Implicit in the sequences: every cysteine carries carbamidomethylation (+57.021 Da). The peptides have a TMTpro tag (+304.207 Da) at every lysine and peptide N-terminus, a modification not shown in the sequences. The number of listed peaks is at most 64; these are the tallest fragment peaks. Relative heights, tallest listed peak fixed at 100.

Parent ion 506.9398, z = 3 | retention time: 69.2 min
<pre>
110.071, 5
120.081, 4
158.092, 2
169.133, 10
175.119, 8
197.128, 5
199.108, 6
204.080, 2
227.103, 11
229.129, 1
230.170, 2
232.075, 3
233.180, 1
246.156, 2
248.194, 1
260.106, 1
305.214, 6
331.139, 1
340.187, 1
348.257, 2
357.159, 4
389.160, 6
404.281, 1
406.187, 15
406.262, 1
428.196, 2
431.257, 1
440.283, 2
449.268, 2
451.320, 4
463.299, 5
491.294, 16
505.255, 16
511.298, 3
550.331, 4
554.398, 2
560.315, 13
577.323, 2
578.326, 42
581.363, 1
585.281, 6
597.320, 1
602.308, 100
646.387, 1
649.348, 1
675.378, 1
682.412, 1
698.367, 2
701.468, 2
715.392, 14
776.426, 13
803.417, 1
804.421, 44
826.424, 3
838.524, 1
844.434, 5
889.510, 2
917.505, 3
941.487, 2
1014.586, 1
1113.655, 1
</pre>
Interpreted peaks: 602.31 is y5, 804.42 is b4, 578.33 is b2, 505.26 is y4, 491.29 is b1, 406.19 is y3, 715.39 is y6, 776.43 is a4, 560.32 is b2-H2O, 227.10 is internal PE, 169.13 is internal PV-CO, 175.12 is y1, 389.16 is y3-NH3, 199.11 is internal PE-CO, 305.21 is whole tag, 585.28 is y5-NH3, 463.30 is a1, 844.43 is y7, 197.13 is internal PV, 357.16 is internal PVC, 550.33 is a2, 232.08 is internal CA, 826.42 is y7-H2O, 917.51 is b5, 941.49 is y8, 246.16 is y2, 889.51 is a5, 698.37 is y6-NH3, 158.09 is y1-NH3, 204.08 is internal CA-CO, 428.20 is internal PVCA, 229.13 is y2-NH3, 340.19 is internal PEL, 675.38 is b3, 260.11 is internal VC
Peptide: WSPELPVCAR
Chance of being right: 99%
Chemical formula: C62[13C]7H108N16[15N]2O18S
Theoretical neutral mass: 1517.7985 Da
Mass error: -0.6 ppm
Matched intensity: 89%
Bond coverage: 9 of 9
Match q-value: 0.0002
Protein: Beta-2-glycoprotein 1 (Apoh, P26644)
Taxon: Rattus norvegicus
Precursor neutral mass: 1517.798 Da
Stretches of unproven order: none

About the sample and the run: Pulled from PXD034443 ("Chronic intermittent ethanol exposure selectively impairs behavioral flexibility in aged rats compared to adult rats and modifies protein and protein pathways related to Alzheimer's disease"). The sample was sourced from Rattus norvegicus. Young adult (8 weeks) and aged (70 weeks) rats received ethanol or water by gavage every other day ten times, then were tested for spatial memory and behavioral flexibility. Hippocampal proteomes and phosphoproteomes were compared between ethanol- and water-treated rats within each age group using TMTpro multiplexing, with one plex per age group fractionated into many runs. The sample: material: hippocampus; time: aged (70 weeks old at start); tmt mix: ethanol gavage and water gavage rats; fraction: 6. Protease: trypsin. MS used: Q Exactive HF.